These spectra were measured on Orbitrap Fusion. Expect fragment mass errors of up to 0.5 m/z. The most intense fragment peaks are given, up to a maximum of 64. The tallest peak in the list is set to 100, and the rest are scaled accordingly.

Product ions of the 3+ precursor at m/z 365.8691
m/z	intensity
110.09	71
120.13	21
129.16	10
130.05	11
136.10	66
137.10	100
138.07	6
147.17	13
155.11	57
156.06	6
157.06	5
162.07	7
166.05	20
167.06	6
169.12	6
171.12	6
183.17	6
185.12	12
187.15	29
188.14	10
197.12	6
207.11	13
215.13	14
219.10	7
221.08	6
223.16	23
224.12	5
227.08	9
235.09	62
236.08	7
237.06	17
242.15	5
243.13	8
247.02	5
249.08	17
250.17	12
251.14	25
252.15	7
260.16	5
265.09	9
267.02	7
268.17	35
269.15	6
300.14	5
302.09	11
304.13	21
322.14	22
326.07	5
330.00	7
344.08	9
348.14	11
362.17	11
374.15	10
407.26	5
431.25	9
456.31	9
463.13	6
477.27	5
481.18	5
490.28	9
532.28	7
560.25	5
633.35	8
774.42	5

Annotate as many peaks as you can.
110.09 H immonium
136.10 Y immonium
137.10 y(1)-18
155.11 y(1)
185.12 b(2)
251.14 y(2)-17
268.17 y(2)
304.13 b(3)-18
322.14 b(3)
431.25 y(3)
456.31 y(7)(2+)
532.28 y(4)
774.42 y(6)

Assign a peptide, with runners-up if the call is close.
SPHIETYLK[+8.0142]
How sure: 99%

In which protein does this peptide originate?
Nucleolar GTP-binding protein 2 (GNL2, Q13823), residues 234 to 242.

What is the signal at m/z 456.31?
m/z 456.31 represents y(7)(2+), namely the last 7 residues (HIETYLK), charge 2+.

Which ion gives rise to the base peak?
Peak m/z 137.10 -> y(1)-18: the last residue (K), charge 1+ after loss of water.